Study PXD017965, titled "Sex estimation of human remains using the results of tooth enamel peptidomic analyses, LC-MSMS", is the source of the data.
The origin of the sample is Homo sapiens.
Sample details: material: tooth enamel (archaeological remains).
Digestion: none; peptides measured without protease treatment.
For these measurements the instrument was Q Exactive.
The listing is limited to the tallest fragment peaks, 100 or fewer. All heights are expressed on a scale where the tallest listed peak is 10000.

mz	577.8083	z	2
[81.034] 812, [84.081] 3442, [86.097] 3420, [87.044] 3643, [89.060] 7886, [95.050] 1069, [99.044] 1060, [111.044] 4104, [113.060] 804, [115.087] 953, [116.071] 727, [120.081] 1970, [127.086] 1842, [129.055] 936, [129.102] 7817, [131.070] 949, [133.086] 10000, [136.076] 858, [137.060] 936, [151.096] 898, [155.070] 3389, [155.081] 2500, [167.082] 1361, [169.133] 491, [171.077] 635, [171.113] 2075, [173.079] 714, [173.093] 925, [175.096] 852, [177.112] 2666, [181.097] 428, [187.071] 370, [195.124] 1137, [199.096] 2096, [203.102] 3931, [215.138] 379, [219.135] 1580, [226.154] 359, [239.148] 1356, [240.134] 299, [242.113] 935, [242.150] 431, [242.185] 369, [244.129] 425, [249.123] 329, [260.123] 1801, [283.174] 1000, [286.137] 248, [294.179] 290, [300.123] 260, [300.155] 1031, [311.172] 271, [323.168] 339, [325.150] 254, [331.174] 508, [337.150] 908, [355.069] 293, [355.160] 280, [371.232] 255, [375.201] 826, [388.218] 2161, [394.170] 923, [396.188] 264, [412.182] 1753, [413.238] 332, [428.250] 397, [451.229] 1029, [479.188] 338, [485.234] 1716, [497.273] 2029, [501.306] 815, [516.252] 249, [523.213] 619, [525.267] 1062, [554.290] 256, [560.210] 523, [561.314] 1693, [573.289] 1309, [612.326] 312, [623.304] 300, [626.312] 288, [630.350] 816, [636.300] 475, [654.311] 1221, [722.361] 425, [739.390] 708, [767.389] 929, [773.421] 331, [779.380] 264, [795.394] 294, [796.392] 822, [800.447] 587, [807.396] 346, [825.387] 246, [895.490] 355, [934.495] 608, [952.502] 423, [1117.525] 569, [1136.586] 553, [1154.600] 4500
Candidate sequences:
1) [-17.0265]-QDKGIEIKGPS, near certain
PTMs: cyclisation to pyroglutamate on the N-terminus
Chemical formula: C50H83N13O18
Theoretical neutral mass: 1153.5979 Da
Bond coverage: 7 of 10
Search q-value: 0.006
Protein: Dentin sialophosphoprotein (DSPP, Q9NZW4)
Residues: 372-382
Protein's organism: Homo sapiens
Order not shown by the fragments: Q1-K3, P10-S11
Fragment annotation:
  203.102 y2
  260.123 y3
  388.218 y4
  501.306 y5
  630.350 y6
  800.447 y8
  355.160 b3
  412.182 b4
  525.267 b5
  654.311 b6
  767.389 b7
  895.490 b8
  952.502 b9
  242.113 y3-H2O
  242.150 y5-H2O^2
  612.326 y6-H2O
  337.150 b3-H2O
  394.170 b4-H2O
  636.300 b6-H2O
  375.201 b7-H2O^2
  934.495 b9-H2O
  497.273 a5
  626.312 a6
  1154.600 p
  84.081 Imm-K-NH3
  86.097 Imm-L/I